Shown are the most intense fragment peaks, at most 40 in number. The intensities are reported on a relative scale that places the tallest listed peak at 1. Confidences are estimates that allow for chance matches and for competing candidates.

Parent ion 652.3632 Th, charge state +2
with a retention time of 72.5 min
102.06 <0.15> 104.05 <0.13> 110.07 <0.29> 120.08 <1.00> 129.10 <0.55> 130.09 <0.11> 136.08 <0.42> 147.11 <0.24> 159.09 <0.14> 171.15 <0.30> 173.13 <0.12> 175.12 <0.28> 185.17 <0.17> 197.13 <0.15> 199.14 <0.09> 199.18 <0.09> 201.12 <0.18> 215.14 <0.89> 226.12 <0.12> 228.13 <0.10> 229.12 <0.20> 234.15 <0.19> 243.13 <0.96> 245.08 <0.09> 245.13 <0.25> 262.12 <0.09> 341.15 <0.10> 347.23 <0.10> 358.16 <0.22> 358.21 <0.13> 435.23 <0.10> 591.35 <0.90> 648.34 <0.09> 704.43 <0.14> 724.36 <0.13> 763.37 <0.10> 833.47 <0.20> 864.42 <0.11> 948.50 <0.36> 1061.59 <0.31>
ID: LEIDEIPFISK
Probability correct: 99%
Modified residues: none
Monoisotopic mass: 1302.7071 Da
Precursor error: +3.6 ppm
Share of listed intensity explained: 71%
Identified fragments:
102.06 <0.15>(imm(E)) 104.05 <0.13>(?) 110.07 <0.29>(?) 120.08 <1.00>(imm(F)) 129.10 <0.55>(y(1)-18) 130.09 <0.11>(y(1)-17) 136.08 <0.42>(?) 147.11 <0.24>(y(1)) 159.09 <0.14>(?) 171.15 <0.30>(?) 173.13 <0.12>(internal IS-28) 175.12 <0.28>(?) 185.17 <0.17>(?) 197.13 <0.15>(?) 199.14 <0.09>(?) 199.18 <0.09>(?) 201.12 <0.18>(internal IS) 215.14 <0.89>(a(2)) 226.12 <0.12>(?) 228.13 <0.10>(?) 229.12 <0.20>(internal ID) 234.15 <0.19>(y(2)) 243.13 <0.96>(b(2)) 245.08 <0.09>(internal DE) 245.13 <0.25>(internal PF) 262.12 <0.09>(?) 341.15 <0.10>(?) 347.23 <0.10>(y(3)) 358.16 <0.22>(internal EID) 358.21 <0.13>(internal IPF) 435.23 <0.10>(?) 591.35 <0.90>(y(5)) 648.34 <0.09>(?) 704.43 <0.14>(y(6)) 724.36 <0.13>(?) 763.37 <0.10>(?) 833.47 <0.20>(y(7)) 864.42 <0.11>(?) 948.50 <0.36>(y(8)) 1061.59 <0.31>(y(9))

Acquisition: The origin of the sample is Maribacter sp. MAR_2009_72. The sample: strain: MAR_2009_72 (DSM 29384); material: cells; medium: HaHa_100V with 0.3 g/L casamino acids; treatment: galactose; dose: 2 g/L; time: harvest at OD600 0.25. The protease here was trypsin. Data were collected with HCD fragmentation on Q Exactive HF.